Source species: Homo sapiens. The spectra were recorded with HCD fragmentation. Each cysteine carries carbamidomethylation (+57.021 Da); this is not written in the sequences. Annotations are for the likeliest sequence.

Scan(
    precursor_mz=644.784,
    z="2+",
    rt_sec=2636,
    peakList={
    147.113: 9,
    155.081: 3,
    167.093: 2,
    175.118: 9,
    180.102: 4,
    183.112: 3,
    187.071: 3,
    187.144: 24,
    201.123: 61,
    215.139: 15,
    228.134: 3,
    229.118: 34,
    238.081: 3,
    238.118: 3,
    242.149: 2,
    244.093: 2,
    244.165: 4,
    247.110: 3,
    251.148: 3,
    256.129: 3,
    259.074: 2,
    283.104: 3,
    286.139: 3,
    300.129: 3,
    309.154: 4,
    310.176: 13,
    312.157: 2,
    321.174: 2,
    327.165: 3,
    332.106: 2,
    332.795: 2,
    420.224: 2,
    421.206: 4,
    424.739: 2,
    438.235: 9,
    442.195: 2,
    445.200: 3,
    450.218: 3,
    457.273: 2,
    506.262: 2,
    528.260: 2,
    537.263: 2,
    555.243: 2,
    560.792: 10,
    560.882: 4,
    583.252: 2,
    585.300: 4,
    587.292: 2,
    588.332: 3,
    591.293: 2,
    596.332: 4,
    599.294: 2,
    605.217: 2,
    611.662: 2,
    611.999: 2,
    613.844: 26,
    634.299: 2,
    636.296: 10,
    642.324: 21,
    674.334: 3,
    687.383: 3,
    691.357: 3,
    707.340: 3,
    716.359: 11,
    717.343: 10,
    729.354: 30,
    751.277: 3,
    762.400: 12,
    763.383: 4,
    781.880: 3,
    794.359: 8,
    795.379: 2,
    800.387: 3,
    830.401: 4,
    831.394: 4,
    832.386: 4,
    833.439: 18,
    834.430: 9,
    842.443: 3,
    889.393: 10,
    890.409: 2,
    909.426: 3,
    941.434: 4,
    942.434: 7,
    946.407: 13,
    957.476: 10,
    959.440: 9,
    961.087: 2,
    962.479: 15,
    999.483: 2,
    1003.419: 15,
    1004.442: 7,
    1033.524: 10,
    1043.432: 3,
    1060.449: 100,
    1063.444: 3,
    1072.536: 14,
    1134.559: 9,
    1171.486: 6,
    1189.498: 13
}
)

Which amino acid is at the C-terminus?
The residue is lysine (K).

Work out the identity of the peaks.
147.113 -> y1, 310.176 -> y2, 438.235 -> y3, 585.300 -> y4, 642.324 -> y5, 729.354 -> y6, 889.393 -> y7, 445.200 -> y7^2, 946.407 -> y8, 1003.419 -> y9, 1060.449 -> y10, 1189.498 -> y11, 229.118 -> b2, 286.139 -> b3, 420.224 -> y3-H2O, 421.206 -> y3-NH3, 1043.432 -> y10-NH3, 1171.486 -> y11-H2O, 201.123 -> a2, 187.071 -> int(EG), 244.093 -> int(EGG)

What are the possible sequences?
VEGGGCSGFQYK
How sure: firm, 99%
Alternative assignments: none in contention

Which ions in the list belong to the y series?
y1, y2, y3, y4, y5, y6, y7, y8, y9, y10 and y11.

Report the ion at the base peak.
The peak at m/z 1060.449 is assigned to y10, which represents the last 10 residues (GGGCSGFQYK), charge 1+.

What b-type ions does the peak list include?
b2 and b3.